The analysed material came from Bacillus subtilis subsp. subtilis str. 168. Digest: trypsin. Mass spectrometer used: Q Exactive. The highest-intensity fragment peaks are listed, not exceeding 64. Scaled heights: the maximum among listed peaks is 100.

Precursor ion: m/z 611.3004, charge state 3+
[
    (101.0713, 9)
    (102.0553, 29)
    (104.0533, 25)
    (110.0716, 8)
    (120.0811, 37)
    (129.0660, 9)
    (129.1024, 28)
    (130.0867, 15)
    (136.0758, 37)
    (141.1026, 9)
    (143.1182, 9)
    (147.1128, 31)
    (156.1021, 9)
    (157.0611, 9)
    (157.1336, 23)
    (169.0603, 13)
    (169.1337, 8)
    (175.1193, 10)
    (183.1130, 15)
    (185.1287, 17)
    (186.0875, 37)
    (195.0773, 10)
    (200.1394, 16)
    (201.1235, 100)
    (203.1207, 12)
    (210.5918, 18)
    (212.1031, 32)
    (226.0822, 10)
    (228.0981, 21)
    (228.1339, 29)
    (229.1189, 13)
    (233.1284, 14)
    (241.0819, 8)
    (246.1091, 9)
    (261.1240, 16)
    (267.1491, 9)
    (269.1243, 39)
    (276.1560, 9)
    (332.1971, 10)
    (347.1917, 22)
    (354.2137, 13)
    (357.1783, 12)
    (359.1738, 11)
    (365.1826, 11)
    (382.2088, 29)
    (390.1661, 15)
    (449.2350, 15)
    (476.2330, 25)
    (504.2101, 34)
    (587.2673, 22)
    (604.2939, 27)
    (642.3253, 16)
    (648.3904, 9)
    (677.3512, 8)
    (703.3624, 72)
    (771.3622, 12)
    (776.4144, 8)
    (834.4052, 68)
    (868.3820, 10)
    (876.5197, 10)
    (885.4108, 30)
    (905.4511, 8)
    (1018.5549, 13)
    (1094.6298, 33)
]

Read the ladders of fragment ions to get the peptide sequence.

Precursor m/z = 611.3004, charge = 3+, neutral mass = 1830.879 Da.

y ladder, read from the C-terminal end, beginning with water plus a proton (19.018):
y1 147.1128: +128.0950 = K
y2 276.1560: +129.0432 = E
y3 347.1917: +71.0357 = A
y4 476.2330: +129.0413 = E
y5 604.2939: +128.0609 = Q
y6 703.3624: +99.0685 = V
y7 834.4052: +131.0428 = M
Subtract the last y ion from the whole peptide (MH+): 997.48 = an unresolved gap

Reading from the N-terminal end, the b series starts at a proton (1.007):
b2 212.1031: +211.0958 = a gap, perhaps N + P
b3 269.1243: +57.0212 = G
b4 382.2088: +113.0845 = L/I
b6 642.3253: +260.1165 = a gap, perhaps L/I + M(+15.99), or P + Y
b7 771.3622: +129.0369 = E
b8 885.4108: +114.0486 = N

Given the precursor mass, the b ion at 885.4108 and the y ion at 834.4052 break bonds that are 113.08 apart: L/I

Sequence with mass gaps: [211.0958 Da]GL[260.1165 Da]ENLMVQEAEK. L = Leu or Ile.

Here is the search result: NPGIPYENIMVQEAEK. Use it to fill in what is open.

NP accounts for the 211.0958 gap (calc. 211.096).
PY accounts for the 260.1165 gap (calc. 260.116).
Whole peptide: calculated 1830.882 Da, measured 1830.879.

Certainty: firm, 99%
Annotation: [(147.1128, "y1"), (276.1560, "y2"), (347.1917, "y3"), (476.2330, "y4"), (604.2939, "y5"), (703.3624, "y6"), (834.4052, "y7"), (212.1031, "b2"), (269.1243, "b3"), (382.2088, "b4"), (642.3253, "b6"), (771.3622, "b7"), (885.4108, "b8"), (129.1024, "y1-H2O"), (130.0867, "y1-NH3"), (587.2673, "y5-NH3"), (195.0773, "b2-NH3"), (365.1826, "b4-NH3"), (868.3820, "b8-NH3"), (354.2137, "a4"), (200.1394, "internal-NI-CO"), (228.1339, "internal-NI"), (233.1284, "internal-PY-CO"), (261.1240, "internal-PY"), (357.1783, "internal-ENI"), (359.1738, "internal-NIM"), (390.1661, "internal-PYE"), (504.2101, "internal-PYEN"), (101.0713, "imm. Q"), (102.0553, "imm. E"), (104.0533, "imm. M"), (136.0758, "imm. Y")]